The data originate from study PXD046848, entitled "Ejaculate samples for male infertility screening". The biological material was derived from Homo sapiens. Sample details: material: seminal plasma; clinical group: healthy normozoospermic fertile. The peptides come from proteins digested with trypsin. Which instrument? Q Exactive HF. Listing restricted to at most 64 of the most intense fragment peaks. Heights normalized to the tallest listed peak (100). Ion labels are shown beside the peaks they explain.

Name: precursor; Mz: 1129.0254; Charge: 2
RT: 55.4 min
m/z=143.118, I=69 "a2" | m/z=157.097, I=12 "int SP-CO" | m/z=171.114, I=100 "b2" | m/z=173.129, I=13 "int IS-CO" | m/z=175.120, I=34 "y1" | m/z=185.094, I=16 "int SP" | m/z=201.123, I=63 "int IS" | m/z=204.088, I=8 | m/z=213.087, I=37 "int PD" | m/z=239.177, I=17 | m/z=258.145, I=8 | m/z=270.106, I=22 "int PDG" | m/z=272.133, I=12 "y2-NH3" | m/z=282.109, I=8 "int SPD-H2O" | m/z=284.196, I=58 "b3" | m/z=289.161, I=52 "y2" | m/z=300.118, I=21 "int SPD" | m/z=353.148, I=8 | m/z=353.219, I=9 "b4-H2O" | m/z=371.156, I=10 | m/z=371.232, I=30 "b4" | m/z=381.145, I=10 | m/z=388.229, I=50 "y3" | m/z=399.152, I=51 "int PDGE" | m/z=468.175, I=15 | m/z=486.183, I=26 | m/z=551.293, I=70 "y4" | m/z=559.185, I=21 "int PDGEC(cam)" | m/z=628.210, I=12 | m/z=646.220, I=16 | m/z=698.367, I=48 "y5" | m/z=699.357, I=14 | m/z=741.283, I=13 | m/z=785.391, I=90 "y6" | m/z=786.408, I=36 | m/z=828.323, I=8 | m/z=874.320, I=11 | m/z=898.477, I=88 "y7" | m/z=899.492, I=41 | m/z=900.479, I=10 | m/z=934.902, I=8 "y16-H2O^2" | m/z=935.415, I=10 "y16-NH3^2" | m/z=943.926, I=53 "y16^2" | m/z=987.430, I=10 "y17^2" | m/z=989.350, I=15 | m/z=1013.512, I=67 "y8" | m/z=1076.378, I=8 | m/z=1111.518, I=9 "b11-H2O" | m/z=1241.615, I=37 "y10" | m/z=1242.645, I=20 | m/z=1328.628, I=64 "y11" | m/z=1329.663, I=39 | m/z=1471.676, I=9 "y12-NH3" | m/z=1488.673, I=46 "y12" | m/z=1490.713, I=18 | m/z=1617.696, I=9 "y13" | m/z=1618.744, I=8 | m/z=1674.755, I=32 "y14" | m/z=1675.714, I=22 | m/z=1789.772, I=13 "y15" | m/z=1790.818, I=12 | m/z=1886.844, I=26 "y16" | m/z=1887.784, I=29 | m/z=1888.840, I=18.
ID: AVISPDGEC(cam)SIDDLSFYVNR
Match confidence: 99%
Also possible: n/a
PTMs: carbamidomethylation on C9 | Precursor mass error: -0.3 ppm | Backbone bonds with an ion: 17 of 19 | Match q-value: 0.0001